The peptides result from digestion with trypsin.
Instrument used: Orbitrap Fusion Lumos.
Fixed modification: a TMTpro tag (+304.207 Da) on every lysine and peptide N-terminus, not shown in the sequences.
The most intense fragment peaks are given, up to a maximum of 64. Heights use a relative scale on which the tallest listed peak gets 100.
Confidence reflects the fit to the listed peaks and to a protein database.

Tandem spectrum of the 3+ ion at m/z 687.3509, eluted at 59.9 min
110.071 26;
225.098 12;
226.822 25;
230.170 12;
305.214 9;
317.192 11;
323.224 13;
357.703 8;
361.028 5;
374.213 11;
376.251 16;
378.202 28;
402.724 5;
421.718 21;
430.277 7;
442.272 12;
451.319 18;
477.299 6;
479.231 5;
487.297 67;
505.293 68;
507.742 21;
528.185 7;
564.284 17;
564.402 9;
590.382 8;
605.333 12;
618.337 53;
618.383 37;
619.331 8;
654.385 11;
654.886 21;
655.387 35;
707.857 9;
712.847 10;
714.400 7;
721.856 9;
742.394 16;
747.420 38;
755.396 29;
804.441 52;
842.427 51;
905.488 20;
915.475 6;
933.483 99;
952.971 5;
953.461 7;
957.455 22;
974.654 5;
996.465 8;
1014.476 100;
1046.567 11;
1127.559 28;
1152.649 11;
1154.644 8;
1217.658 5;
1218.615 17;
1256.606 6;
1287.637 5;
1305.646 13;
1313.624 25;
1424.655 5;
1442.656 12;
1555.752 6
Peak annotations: y3 317.19 | y4 430.28 | y5 487.30 | y6 618.34 | y7 755.40 | y7^2+ 378.20 | y8 842.43 | y8^2+ 421.72 | y9 957.46 | y9^2+ 479.23 | y10 1014.48 | y10^2+ 507.74 | y11 1127.56 | y11^2+ 564.28 | y12 1256.61 | y13 1313.62 | y14 1442.66 | y15 1555.75 | b1 376.25 | b2 505.29 | b3 618.38 | b4 747.42 | b5 804.44 | b6 933.48 | b7 1046.57 | b9 1218.62 | b10 1305.65 | b11^2+ 721.86 | y10-H2O 996.47 | y14-H2O 1424.66 | b6-H2O 915.48 | b10-H2O 1287.64 | b11-H2O^2+ 712.85 | a2 477.30 | a3 590.38 | a6 905.49 | internal SH 225.10 | H immonium 110.07 | cleaved tag 305.21
Proposed sequence: AEIEGEIGDSHMGLAAR (99%)
PTMs: only the fixed ones | Calculated monoisotopic mass: 2059.0329 Da | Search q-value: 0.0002 | Neutral mass: 2059.031 Da